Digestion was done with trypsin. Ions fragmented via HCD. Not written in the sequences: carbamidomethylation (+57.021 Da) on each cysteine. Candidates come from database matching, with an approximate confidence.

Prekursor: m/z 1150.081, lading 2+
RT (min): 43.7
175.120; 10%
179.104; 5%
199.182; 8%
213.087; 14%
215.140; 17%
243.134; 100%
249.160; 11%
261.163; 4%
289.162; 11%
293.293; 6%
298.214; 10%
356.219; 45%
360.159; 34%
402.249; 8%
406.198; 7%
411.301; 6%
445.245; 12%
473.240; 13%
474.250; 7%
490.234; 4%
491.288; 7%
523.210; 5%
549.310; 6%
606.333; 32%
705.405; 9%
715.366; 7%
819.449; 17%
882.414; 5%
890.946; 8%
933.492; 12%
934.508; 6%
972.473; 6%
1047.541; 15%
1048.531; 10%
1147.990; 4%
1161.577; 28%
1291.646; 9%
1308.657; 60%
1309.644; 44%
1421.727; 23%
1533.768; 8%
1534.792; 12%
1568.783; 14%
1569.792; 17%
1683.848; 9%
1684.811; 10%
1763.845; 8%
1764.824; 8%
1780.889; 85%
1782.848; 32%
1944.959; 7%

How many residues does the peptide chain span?
19 residues.

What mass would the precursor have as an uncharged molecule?
2298.147 Da, obtained as 2 × (m/z − 1.00728).

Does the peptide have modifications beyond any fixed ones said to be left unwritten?
None.

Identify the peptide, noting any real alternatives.
LEIYPDFIFNNNNVGFINR (confident)

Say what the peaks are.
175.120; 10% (y1+)
179.104; 5% (unassigned)
199.182; 8% (unassigned)
213.087; 14% (internal-PD)
215.140; 17% (a2+)
243.134; 100% (b2+)
249.160; 11% (unassigned)
261.163; 4% (unassigned)
289.162; 11% (y2+)
293.293; 6% (unassigned)
298.214; 10% (unassigned)
356.219; 45% (b3+)
360.159; 34% (internal-PDF)
402.249; 8% (y3+)
406.198; 7% (internal-EIY)
411.301; 6% (unassigned)
445.245; 12% (unassigned)
473.240; 13% (internal-PDFI)
474.250; 7% (unassigned)
490.234; 4% (unassigned)
491.288; 7% (unassigned)
523.210; 5% (unassigned)
549.310; 6% (y4+)
606.333; 32% (y5+)
705.405; 9% (y6+)
715.366; 7% (unassigned)
819.449; 17% (y7+)
882.414; 5% (unassigned)
890.946; 8% (y15++)
933.492; 12% (y8+)
934.508; 6% (unassigned)
972.473; 6% (y16++)
1047.541; 15% (y9+)
1048.531; 10% (unassigned)
1147.990; 4% (unassigned)
1161.577; 28% (y10+)
1291.646; 9% (unassigned)
1308.657; 60% (y11+)
1309.644; 44% (unassigned)
1421.727; 23% (y12+)
1533.768; 8% (unassigned)
1534.792; 12% (unassigned)
1568.783; 14% (y13+)
1569.792; 17% (y13+ M+1)
1683.848; 9% (y14+)
1684.811; 10% (unassigned)
1763.845; 8% (y15-NH3+)
1764.824; 8% (unassigned)
1780.889; 85% (y15+)
1782.848; 32% (unassigned)
1944.959; 7% (unassigned)